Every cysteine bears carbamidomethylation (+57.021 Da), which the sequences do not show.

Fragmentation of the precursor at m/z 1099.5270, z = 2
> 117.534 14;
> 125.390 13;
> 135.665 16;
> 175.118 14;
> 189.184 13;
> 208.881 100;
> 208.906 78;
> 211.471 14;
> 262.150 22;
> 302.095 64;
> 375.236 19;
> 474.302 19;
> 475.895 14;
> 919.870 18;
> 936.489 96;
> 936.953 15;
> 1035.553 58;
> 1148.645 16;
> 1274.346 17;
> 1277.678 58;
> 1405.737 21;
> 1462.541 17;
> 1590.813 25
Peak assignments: y1 at 175.118 | y2 at 262.150 | y3 at 375.236 | y4 at 474.302 | y8 at 936.489 | y9 at 1035.553 | y10 at 1148.645 | y11 at 1277.678 | y12 at 1405.737 | y14 at 1590.813
Best match: NGDYSAANQELVANNYVISR (confidence 0.99)
Molecular formula: C93H144N28O34
Monoisotopic mass: 2197.0400 Da
Precursor error: -0.2 ppm
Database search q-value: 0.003
Precursor neutral mass: 2197.039 Da
Cleavage: one end was not made by the enzyme
Order not shown by the fragments: N1-A6, A7-N8, A13-Y16

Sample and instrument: Recorded for this sample: organism: Liquorilactobacillus hordei; strain: TMW 1.1822; material: whole culture cells; treatment: none (single culture); time: 10 hour; medium: water kefir medium. Protease used: trypsin. For these measurements the instrument was Q Exactive HF and fragmentation was done by HCD.